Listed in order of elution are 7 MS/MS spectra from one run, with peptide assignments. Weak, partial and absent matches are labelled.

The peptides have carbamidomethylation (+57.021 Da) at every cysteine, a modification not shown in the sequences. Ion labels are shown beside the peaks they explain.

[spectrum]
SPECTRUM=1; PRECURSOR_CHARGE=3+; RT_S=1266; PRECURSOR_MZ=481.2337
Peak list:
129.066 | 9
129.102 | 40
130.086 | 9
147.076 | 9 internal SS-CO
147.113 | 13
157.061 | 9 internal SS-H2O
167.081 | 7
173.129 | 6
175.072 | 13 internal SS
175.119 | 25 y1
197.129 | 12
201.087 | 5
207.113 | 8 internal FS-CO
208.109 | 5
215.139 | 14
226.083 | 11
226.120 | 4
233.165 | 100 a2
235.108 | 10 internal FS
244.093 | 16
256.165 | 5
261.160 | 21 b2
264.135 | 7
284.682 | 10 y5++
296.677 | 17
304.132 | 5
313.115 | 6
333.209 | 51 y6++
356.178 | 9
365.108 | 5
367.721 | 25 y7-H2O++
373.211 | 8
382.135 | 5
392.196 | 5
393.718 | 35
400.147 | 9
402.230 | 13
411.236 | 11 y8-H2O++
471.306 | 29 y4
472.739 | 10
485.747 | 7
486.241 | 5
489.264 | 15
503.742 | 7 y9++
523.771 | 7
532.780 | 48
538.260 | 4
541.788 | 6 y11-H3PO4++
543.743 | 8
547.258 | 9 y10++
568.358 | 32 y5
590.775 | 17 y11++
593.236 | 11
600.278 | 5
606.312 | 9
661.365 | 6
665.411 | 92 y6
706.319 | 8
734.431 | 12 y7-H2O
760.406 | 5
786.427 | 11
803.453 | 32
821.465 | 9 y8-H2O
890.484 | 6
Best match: LFSSS[Phospho]SSPPPAKR isolated at M+1 (75%)

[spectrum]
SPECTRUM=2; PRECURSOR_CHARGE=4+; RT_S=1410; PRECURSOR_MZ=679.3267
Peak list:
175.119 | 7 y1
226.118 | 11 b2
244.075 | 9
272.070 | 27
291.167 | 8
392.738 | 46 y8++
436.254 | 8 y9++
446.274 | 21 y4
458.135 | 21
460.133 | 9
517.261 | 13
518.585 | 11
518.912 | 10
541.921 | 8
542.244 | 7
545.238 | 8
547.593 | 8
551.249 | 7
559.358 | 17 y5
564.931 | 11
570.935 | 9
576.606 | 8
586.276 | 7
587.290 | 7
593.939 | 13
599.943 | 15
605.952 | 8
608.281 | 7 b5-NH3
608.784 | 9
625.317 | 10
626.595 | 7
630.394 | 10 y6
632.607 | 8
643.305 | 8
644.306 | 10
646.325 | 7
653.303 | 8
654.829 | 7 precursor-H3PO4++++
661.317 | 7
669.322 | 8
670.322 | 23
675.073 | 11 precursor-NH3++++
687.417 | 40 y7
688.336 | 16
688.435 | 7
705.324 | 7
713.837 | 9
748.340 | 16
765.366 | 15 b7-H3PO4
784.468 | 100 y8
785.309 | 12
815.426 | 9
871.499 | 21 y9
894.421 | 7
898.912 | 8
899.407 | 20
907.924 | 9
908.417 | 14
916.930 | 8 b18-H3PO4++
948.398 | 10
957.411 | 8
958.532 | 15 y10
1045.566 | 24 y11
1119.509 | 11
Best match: QPQRDAS[Phospho]PGRGSHSQSSSPGALTLGR (65%); or QPQRDASPGRGSHS[Phospho]QSSSPGALTLGR (15%); or QPQRDASPGRGS[Phospho]HSQSSSPGALTLGR (10%)
Protein match: Synapsin-1 (Syn1, O88935)

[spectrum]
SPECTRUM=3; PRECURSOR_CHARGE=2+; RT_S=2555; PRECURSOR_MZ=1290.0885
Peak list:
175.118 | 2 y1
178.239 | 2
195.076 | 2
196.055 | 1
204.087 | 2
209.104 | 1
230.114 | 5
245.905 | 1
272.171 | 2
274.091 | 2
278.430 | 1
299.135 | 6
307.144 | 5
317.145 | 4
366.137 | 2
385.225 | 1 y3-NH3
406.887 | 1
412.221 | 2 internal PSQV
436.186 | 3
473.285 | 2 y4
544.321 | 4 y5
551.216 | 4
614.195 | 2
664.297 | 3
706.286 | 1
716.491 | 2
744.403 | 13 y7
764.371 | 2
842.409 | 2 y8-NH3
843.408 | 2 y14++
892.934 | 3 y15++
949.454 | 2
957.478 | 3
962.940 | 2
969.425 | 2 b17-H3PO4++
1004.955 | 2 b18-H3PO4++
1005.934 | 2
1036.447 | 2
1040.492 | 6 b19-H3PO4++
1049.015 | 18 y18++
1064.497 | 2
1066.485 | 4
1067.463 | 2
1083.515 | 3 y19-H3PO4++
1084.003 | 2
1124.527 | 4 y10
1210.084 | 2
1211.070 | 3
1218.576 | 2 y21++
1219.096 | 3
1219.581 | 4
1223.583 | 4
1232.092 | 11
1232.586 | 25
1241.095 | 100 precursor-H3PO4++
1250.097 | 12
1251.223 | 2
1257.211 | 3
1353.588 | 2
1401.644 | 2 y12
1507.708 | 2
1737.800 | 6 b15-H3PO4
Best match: [Acetyl]-TTAS[Phospho]PSQVRQNYHQDAEAAINR (90%)
Protein match: Ferritin heavy chain (Fth1, P09528); Order taken from the database: T2-S4, P5-Q7, R9-Q10, N11-Y12, H13-D15, A16-E17, A19-N21

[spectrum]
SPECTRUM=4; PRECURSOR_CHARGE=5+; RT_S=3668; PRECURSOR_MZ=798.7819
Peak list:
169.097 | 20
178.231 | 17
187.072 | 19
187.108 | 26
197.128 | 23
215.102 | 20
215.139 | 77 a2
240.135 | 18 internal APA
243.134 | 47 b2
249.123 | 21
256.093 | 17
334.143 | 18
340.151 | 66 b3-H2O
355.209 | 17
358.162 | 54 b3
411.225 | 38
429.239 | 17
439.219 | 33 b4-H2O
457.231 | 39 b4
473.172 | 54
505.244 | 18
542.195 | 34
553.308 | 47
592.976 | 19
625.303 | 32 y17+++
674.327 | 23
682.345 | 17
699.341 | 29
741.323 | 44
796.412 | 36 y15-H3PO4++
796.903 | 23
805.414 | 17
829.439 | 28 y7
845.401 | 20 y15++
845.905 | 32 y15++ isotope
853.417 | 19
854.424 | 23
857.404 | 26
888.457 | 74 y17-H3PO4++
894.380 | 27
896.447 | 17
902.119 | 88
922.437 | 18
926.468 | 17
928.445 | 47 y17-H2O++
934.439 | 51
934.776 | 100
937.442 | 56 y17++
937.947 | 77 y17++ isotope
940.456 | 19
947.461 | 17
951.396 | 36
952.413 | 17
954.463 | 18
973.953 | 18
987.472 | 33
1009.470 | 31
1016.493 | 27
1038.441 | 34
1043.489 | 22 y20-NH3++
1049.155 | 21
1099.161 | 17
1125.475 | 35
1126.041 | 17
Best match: EIDVLEFGESAPAASKENSAAPSPGRPQSAS[Phospho]PAKEEQK (45%); or EIDVLEFGESAPAASKENSAAPSPGRPQS[Phospho]ASPAKEEQK (10%)

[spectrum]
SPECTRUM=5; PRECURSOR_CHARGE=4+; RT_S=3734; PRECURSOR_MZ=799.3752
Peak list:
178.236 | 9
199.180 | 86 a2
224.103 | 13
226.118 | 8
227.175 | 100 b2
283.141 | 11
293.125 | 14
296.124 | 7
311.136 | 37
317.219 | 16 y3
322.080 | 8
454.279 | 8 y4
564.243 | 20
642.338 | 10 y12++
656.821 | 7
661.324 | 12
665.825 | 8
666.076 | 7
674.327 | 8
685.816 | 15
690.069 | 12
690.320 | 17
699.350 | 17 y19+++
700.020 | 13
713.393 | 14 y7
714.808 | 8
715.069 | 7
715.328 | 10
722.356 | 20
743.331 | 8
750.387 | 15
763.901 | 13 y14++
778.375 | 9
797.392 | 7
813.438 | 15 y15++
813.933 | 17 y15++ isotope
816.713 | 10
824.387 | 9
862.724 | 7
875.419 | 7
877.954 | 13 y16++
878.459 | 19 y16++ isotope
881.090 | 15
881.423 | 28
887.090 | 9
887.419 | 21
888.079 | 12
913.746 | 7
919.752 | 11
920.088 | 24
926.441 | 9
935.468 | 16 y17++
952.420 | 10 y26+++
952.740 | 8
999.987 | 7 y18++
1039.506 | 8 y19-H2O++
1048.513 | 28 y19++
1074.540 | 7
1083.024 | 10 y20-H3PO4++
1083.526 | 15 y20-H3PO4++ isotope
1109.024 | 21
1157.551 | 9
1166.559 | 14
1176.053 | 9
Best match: LLLPGSS[Phospho]PSS[Phospho]PEDEVKDREGEVTASHGLK (55%); or LLLPGS[Phospho]SPSS[Phospho]PEDEVKDREGEVTASHGLK (15%); or LLLPGSSPS[Phospho]S[Phospho]PEDEVKDREGEVTASHGLK (10%)
Protein match: Protein furry homolog (Fry, E9Q8I9)

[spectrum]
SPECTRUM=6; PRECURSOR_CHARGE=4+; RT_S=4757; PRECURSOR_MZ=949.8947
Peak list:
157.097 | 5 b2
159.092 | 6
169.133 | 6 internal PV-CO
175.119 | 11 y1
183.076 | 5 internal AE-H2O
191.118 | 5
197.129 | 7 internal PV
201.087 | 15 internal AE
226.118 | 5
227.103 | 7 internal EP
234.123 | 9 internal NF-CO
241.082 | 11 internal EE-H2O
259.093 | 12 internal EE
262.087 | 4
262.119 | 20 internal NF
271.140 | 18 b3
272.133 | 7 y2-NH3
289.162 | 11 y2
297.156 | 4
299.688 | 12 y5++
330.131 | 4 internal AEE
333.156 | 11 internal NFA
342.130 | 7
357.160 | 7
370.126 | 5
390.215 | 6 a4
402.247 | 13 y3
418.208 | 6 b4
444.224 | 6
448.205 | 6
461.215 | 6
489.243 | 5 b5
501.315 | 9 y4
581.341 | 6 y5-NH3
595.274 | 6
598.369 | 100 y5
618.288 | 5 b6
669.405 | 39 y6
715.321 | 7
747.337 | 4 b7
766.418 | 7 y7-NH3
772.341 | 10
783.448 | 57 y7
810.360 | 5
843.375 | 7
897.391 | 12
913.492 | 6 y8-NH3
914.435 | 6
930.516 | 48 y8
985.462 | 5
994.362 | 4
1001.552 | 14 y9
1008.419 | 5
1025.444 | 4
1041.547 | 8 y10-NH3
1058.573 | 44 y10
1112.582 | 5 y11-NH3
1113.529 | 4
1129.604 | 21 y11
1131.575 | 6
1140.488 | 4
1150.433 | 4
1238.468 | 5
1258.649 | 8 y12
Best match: GVNFAEEPMRS[Phospho]DS[Phospho]ENGEEEEAAEAGAFNAPVINR (99%)
Protein match: cAMP-dependent protein kinase type II-beta regulatory subunit (Prkar2b, P31324); Order taken from the database: G1-V2, P8-A22

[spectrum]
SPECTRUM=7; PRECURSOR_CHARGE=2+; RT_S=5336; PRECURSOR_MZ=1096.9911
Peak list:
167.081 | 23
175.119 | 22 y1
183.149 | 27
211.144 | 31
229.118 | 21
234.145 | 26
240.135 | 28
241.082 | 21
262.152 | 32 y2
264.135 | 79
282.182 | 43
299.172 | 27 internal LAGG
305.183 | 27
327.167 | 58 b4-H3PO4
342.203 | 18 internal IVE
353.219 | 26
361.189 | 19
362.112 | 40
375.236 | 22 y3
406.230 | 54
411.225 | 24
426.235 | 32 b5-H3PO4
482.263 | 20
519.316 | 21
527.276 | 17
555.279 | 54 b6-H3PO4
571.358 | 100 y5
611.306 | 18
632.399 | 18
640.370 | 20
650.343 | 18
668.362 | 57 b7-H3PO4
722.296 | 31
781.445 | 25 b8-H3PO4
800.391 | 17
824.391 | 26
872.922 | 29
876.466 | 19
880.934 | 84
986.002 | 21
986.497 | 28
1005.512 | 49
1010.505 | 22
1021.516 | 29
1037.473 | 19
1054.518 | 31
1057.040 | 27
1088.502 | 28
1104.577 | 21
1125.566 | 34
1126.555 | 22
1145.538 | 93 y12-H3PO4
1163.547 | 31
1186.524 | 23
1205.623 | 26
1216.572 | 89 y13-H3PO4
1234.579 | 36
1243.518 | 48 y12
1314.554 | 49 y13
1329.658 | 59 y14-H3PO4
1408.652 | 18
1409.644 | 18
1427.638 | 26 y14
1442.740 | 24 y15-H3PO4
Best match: S[Phospho]GSIVELLAGGGSSCS[Phospho]PVLSR (45%); or SGS[Phospho]IVELLAGGGSSCS[Phospho]PVLSR (40%)
Protein match: Huntingtin (Htt, P42859)

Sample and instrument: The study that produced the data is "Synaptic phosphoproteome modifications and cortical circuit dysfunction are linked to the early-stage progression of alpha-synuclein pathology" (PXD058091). Source species: Mus musculus. Sample conditions: strain: C57; material: sensorimotor cortex homogenate; treatment: monomeric alpha-synuclein (control); time: 3 months post-injection; extract: phosphopeptide enrichment (PolyMAC). The protein sample was treated with trypsin for digestion. Fragmentation by HCD; spectra measured on Orbitrap Fusion Lumos.